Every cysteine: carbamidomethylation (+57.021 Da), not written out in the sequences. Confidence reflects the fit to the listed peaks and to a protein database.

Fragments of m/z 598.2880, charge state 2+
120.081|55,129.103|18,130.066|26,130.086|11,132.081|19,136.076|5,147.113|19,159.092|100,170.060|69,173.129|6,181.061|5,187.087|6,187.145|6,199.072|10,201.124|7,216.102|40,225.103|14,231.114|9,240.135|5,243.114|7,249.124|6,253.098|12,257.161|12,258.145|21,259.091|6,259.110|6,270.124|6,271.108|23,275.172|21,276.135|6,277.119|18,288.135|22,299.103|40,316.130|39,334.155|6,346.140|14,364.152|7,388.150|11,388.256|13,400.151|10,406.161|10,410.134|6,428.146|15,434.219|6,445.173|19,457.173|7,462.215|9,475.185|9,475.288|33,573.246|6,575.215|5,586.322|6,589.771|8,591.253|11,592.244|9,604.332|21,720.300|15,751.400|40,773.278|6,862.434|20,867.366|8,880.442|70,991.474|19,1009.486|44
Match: WEEFESLQK
Chance of being right: 99%
Not ruled out: n/a
Calculated mass: 1194.5557 Da | Error: +4.8 ppm | Order not shown by the fragments: none
Annotated peaks: F immonium 120.081 | y1-H2O 129.103 | y1-NH3 130.086 | y1 147.113 | W immonium 159.092 | SL-CO internal 173.129 | SL internal 201.124 | EF-CO internal 249.124 | y2-H2O 257.161 | y2-NH3 258.145 | EE internal 259.091 | EF-H2O internal 259.110 | y2 275.172 | EF internal 277.119 | a2 288.135 | b2 316.130 | FES-H2O internal 346.140 | FES internal 364.152 | EEF-H2O internal 388.150 | y3 388.256 | EEF internal 406.161 | b3 445.173 | y4 475.288 | y5-H2O 586.322 | parent-NH3 2+ 589.771 | b4 592.244 | y5 604.332 | y6 751.400 | y7-H2O 862.434 | y7 880.442 | y8-H2O 991.474 | y8 1009.486

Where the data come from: The origin of the sample is Homo sapiens. Fragmentation was done with HCD.